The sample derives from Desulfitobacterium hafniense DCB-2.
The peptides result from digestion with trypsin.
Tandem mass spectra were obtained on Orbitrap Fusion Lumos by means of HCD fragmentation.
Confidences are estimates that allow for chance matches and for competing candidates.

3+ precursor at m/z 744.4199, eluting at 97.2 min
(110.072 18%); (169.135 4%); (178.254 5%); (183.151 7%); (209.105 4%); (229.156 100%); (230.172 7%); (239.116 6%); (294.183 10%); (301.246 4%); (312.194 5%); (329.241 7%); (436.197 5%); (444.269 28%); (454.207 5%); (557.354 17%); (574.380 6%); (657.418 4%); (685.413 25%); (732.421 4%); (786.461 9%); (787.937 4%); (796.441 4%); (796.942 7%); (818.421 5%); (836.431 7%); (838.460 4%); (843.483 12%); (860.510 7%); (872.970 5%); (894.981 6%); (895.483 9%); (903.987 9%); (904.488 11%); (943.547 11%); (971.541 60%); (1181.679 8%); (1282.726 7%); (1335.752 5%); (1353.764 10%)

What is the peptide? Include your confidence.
{"(tmt)-VDLQTGQPLTAHTTNPVPL": 0.99}

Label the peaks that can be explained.
229.156 y2; 971.541 b7; 444.269 b2; 685.413 b4; 110.072 imm H; 557.354 b3; 843.483 b6; 904.488 b15++ 13C; 943.547 a7; 1353.764 b11; 294.183 internal PVP; 895.483 b15-H2O++ 13C; 786.461 b5; 903.987 b15++; 1181.679 b9; 230.172 cleaved tag; 1282.726 b10; 796.942 b13++ 13C; 329.241 b1; 239.116 internal HT; 894.981 b15-H2O++; 312.194 internal PLT; 1335.752 b11-H2O; 454.207 internal HTTN; 796.441 b13++; 209.105 internal AH; 301.246 a1; 657.418 a4

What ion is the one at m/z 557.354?
What appears at m/z 557.354 is b3, namely the first 3 residues (VDL), charge 1+.